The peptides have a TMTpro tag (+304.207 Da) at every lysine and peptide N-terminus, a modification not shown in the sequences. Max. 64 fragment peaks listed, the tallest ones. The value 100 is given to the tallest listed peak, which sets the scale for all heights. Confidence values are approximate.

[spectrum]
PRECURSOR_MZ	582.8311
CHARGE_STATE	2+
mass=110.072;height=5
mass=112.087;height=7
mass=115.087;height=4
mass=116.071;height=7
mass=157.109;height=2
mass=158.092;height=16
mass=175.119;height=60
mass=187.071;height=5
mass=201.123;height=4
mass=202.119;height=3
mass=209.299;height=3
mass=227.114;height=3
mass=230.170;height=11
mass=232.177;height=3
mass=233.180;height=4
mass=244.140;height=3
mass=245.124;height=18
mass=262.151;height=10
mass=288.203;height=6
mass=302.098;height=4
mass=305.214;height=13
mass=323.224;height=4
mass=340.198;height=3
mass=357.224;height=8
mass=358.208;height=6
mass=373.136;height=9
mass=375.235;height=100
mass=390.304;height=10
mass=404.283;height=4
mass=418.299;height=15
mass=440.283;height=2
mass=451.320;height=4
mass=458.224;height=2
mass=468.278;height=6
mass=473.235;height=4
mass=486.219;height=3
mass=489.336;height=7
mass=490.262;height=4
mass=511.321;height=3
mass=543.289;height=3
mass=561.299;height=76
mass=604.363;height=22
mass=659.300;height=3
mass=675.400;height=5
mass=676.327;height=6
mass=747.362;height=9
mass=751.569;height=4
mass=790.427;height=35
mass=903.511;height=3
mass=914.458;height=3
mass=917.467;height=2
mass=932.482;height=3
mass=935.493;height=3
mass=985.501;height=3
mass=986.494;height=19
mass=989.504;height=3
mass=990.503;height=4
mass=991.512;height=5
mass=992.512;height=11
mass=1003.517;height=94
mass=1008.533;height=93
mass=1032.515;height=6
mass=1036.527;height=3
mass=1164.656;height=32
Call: IADADLSR (0.99)
Mods: only the fixed ones
Chemical formula: C43[13C]7H86N12[15N]2O17
Calculated monoisotopic mass: 1163.6471 Da
Intensity explained: 60%
Backbone bonds with an ion: 7 of 7
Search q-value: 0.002
Protein: Isoform 3 of Aspartyl/asparaginyl beta-hydroxylase (ASPH, Q12797-3)
Residues: 148-155
Residues the ladder does not order: none
Peaks accounted for: 112.09 Imm-R-NH3, 157.11 y1-H2O, 158.09 y1-NH3, 175.12 y1, 187.07 AD internal, 201.12 LS internal, 244.14 y2-H2O, 245.12 y2-NH3, 262.15 y2, 302.10 DAD internal, 305.21 cleaved tag, 357.22 y3-H2O, 358.21 y3-NH3, 373.14 ADAD internal, 375.24 y3, 390.30 a1, 418.30 b1, 473.24 y4-NH3, 489.34 b2, 490.26 y4, 543.29 y5-H2O, 561.30 y5, 604.36 b3, 659.30 y6-NH3, 675.40 b4, 676.33 y6, 747.36 y7, 790.43 b5, 903.51 b6, 1164.66 precursor

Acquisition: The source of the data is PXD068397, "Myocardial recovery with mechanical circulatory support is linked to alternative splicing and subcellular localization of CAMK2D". The material is from Homo sapiens. Enzymatic digestion was performed using trypsin. Instrument | Q Exactive HF-X. Charge deconvolution was applied to those fragments whose charge was readable.